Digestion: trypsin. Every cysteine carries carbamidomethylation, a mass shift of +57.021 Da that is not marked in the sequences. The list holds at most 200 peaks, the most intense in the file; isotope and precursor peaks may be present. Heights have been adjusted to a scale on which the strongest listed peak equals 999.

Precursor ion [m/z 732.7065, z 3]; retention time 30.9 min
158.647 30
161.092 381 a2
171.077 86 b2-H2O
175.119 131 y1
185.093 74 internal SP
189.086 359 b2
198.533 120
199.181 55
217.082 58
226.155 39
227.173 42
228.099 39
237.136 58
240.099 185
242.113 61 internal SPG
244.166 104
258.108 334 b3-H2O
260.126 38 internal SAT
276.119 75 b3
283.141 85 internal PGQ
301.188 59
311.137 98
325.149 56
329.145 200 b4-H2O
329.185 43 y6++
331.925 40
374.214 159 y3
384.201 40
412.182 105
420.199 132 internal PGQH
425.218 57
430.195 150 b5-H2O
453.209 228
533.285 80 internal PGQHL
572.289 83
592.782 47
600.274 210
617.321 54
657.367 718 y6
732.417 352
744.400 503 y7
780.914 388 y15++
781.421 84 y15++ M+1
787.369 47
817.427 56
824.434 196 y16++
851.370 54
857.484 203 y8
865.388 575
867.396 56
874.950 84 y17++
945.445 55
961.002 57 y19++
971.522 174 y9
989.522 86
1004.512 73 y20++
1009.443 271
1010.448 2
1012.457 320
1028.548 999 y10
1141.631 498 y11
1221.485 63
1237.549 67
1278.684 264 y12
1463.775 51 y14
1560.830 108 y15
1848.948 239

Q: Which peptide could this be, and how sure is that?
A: TSSATTSPGQHLGNLSPSVAQR
Match confidence: almost certain
Apparently also in the isolation window: TDVHFPSCYNPK, 2+, precursor 732.83. Ions: b2 at 217.082; y2 at 244.166; b4 at 453.209; b5 at 600.274; y7 at 865.388; y8 at 1012.457